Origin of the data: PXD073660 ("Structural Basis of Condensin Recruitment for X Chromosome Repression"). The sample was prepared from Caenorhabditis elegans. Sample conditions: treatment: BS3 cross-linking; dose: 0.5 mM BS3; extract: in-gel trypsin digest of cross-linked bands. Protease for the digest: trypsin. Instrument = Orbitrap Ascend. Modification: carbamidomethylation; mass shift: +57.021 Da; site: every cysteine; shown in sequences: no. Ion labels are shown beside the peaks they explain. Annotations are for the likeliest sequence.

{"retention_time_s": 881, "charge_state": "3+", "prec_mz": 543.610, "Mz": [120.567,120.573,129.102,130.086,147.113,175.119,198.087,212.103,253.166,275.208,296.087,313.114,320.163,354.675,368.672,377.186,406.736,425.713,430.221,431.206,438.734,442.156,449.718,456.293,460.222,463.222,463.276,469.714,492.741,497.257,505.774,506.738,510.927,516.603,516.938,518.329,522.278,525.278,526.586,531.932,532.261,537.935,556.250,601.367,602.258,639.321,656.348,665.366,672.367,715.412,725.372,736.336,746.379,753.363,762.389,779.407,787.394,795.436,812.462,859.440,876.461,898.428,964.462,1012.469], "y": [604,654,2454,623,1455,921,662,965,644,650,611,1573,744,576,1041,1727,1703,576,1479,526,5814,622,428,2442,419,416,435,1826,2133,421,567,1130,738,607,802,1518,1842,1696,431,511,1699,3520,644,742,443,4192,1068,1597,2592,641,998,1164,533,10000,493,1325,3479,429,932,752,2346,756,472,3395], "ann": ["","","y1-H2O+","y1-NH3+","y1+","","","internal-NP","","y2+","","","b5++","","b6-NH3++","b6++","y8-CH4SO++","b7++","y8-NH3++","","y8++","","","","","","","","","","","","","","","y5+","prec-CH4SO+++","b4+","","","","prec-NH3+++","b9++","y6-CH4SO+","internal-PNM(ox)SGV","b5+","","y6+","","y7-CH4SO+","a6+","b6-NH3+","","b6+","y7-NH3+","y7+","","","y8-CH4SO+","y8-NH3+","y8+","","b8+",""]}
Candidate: (+26)-IRNDNNPNM(ox)SGVKK
Probability: 0.50
Alternatives: none of these (confidence 0.50)
Neutral mass: 1627.808 Da